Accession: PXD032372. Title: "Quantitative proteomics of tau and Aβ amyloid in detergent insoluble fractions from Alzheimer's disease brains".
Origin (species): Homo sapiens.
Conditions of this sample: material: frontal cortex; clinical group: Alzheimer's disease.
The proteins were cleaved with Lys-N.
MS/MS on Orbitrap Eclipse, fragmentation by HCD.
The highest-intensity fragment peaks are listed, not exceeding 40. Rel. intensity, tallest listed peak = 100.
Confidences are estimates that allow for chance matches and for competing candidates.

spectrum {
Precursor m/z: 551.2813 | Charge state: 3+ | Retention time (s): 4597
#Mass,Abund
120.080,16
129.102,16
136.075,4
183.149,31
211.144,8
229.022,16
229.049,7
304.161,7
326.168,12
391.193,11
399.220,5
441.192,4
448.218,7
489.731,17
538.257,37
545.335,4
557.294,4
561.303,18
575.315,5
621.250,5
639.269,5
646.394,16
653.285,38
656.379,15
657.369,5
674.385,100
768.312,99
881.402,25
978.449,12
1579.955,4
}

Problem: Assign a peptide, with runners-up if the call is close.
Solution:
- KFVEGLPIN[+0.9840]DFSRE [0.99]

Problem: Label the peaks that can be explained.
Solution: 120.080 [imm(F)], 183.149 [internal-LP-CO], 211.144 [internal-LP], 304.161 [y2], 326.168 [internal-PIN[+0.9840]], 391.193 [y3], 399.220 [internal-VEGL], 489.731 [y8++], 538.257 [y4], 561.303 [b5], 646.394 [a6], 653.285 [y5], 656.379 [b6-H2O], 657.369 [b6-NH3], 674.385 [b6], 768.312 [y6], 881.402 [y7], 978.449 [y8]